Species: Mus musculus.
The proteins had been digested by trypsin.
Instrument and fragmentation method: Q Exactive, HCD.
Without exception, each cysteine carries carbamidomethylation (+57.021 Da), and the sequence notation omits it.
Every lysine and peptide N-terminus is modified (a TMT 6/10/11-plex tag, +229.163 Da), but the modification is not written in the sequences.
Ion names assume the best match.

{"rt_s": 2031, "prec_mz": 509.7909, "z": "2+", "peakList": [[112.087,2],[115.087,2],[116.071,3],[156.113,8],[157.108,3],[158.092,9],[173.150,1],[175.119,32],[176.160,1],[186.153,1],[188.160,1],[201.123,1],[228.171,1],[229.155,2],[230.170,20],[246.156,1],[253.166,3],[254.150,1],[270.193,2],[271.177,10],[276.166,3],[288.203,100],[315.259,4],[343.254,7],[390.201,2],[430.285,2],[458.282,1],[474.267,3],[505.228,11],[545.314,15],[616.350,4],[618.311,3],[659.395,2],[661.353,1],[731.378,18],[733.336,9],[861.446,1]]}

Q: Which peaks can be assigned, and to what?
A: 112.09 immonium R-NH3 | 157.11 y1-H2O | 158.09 y1-NH3 | 175.12 y1 | 230.17 whole tag | 270.19 y2-H2O | 271.18 y2-NH3 | 288.20 y2 | 315.26 a1 | 343.25 b1 | 430.29 b2 | 474.27 y4 | 545.31 b3 | 616.35 b4 | 731.38 b5

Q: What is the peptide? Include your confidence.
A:
1. LSDADLR (99%)

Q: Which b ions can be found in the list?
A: b1, b2, b3, b4 and b5.